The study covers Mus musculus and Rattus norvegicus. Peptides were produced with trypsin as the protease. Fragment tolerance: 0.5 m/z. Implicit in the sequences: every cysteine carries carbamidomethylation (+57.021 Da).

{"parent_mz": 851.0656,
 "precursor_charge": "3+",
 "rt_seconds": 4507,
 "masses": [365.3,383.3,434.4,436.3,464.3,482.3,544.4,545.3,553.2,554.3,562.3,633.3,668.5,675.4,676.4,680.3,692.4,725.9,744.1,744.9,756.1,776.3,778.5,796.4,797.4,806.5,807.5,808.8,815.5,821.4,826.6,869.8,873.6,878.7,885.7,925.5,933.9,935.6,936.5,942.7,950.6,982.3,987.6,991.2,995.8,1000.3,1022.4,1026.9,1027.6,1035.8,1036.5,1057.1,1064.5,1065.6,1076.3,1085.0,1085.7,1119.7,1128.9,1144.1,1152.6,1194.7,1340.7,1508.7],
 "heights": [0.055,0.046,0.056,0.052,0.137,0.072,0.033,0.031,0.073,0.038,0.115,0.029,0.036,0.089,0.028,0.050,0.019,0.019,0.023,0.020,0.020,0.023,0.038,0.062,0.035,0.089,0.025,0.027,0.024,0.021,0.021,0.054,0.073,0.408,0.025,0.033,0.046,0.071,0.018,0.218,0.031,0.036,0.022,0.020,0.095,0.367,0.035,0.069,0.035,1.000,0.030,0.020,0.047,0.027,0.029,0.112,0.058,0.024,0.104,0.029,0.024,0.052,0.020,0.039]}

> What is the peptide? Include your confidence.
[Gln->pyro-Glu]-QLASVADQPFENGFEEMIQWTK
Assignment confidence: 99%
Alternative assignments: nothing close

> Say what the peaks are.
434.4: y3 | 562.3: y4 | 675.4: y5 | 806.5: y6 | 935.6: y7 | 1064.5: y8 | 878.7: y14++ | 942.7: y15++ | 1000.3: y16++ | 1035.8: y17++ | 1085.0: y18++ | 1128.9: y19++ | 383.3: b4 | 482.3: b5 | 553.2: b6 | 668.5: b7 | 796.4: b8 | 1340.7: b13 | 873.6: b16++ | 995.8: b18++ | 544.4: y4-H2O | 365.3: b4-H2O | 464.3: b5-H2O | 778.5: b8-H2O | 676.4: y5 M+1 | 797.4: b8 M+1 | 807.5: y6 M+1 | 936.5: y7 M+1 | 1065.6: y8 M+1

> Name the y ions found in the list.
y3, y4, y5, y6, y7, y8, y14, y15, y16, y17, y18 and y19.

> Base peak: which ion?
At m/z 1035.8 the ion is y17++, which denotes the last 17 residues (ADQPFENGFEEMIQWTK), charge 2+.

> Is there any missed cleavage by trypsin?
No missed cleavages.